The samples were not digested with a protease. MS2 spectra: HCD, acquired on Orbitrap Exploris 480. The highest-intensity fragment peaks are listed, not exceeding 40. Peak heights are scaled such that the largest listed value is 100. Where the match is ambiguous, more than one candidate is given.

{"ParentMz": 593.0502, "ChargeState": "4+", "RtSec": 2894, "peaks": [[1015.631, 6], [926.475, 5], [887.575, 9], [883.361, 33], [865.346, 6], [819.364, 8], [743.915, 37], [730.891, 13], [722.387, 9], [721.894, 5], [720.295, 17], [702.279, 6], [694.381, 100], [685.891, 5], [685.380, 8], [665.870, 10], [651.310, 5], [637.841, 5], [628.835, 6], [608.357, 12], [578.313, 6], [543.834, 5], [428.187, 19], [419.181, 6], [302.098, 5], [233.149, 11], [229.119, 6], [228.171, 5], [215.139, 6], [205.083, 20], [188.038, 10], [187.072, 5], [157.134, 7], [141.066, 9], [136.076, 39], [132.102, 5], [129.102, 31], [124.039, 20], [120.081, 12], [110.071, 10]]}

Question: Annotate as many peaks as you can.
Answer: y1 = 132.102 | y2 = 233.149 | y8 = 887.575 | y9 = 1015.631 | y10++ = 543.834 | y11++ = 608.357 | y12++ = 665.870 | y13++ = 694.381 | y14++ = 743.915 | y17++ = 926.475 | b7 = 720.295 | b8 = 883.361 | y2-H2O = 215.139 | y13-H2O++ = 685.380 | b2-CH4SO = 141.066 | b8-CH4SO = 819.364 | b8-H2O = 865.346 | internal GDE = 302.098 | imm. Y = 136.076

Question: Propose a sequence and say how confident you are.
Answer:
1. GM(ox)GQKDSYVGDEAQSKRGILTL (0.99)

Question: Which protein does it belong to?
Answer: Actin, cytoplasmic 2 (ACTG1, P63261, Homo sapiens), residues 46 to 67 (other genes whose proteins hold it: 5).

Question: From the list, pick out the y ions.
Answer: y1, y2, y8, y9, y10, y11, y12, y13, y14 and y17.